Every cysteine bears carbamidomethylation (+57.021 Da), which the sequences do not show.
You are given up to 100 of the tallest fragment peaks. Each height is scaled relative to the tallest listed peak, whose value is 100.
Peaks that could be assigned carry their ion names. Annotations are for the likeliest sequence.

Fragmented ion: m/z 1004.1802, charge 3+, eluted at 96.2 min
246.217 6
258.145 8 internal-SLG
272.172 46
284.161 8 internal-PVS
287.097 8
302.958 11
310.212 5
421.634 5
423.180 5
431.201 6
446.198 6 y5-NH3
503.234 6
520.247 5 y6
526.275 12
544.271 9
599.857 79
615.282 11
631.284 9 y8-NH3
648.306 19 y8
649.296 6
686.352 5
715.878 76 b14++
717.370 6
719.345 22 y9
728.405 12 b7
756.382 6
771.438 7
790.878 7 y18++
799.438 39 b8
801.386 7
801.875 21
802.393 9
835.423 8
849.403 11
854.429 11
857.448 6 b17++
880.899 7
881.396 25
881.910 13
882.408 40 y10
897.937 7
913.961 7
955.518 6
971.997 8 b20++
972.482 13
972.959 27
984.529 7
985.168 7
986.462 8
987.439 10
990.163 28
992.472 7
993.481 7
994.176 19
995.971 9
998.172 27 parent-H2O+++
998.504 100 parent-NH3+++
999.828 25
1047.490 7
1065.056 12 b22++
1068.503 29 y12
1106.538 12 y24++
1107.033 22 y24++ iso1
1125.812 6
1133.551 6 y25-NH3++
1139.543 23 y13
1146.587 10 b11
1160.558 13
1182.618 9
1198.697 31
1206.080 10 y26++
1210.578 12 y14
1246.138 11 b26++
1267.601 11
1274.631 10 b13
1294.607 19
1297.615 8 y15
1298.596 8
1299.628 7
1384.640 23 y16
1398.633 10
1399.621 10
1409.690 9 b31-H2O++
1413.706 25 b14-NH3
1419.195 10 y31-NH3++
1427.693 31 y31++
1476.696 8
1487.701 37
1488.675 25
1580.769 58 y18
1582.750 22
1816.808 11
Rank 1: RSLGSVQAPSYGARPVSSAASVYAGAGGSGSR (confident, 99%)
Molecular formula: C126H204N42O44
Error: +5.7 ppm
Intensity explained: 48%
Source protein: Keratin, type I cytoskeletal 18 (KRT18, P05783)
Location: 14-45
Protein's organism: Homo sapiens
Precursor neutral mass: 3009.519 Da

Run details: The sample analysed here came from Homo sapiens. Recorded for this sample: material: cell line; strain: OVCAR5. Spectra were acquired by HCD fragmentation.